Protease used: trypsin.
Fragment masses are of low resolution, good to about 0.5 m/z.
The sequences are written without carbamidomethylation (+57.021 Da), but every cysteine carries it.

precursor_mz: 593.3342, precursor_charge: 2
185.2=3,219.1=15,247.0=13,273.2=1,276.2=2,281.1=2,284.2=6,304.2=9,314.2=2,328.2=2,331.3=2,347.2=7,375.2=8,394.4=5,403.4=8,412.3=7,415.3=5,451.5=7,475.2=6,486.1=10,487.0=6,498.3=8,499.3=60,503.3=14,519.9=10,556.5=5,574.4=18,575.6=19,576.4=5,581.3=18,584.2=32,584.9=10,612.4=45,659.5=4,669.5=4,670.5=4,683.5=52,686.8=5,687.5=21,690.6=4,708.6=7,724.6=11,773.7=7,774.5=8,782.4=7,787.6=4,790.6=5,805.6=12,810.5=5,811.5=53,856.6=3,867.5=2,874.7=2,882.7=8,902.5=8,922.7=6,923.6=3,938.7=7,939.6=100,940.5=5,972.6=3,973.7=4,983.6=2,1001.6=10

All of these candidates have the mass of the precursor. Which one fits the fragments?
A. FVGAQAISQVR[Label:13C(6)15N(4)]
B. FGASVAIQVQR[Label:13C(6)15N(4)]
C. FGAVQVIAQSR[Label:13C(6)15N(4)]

It's A: FVGAQAISQVR[Label:13C(6)15N(4)].

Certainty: near certain, 99%
Peak assignments: {"y1": 185.2, "a2": 219.1, "a3": 276.2, "y2": 284.2, "b3": 304.2, "a4": 347.2, "b4": 375.2, "y3-18": 394.4, "y3": 412.3, "y4": 499.3, "b5": 503.3, "y10(2+)": 519.9, "b6-18": 556.5, "b6": 574.4, "prec-18(2+)": 584.2, "y5": 612.4, "a7": 659.5, "b7-18": 669.5, "b7-17": 670.5, "y6": 683.5, "b7": 687.5, "b8": 774.5, "y7": 811.5, "y8": 882.7, "b9": 902.5, "y9-17": 922.7, "y9-17+i": 923.6, "y9": 939.6, "y9+i": 940.5, "b10-18": 983.6, "b10": 1001.6}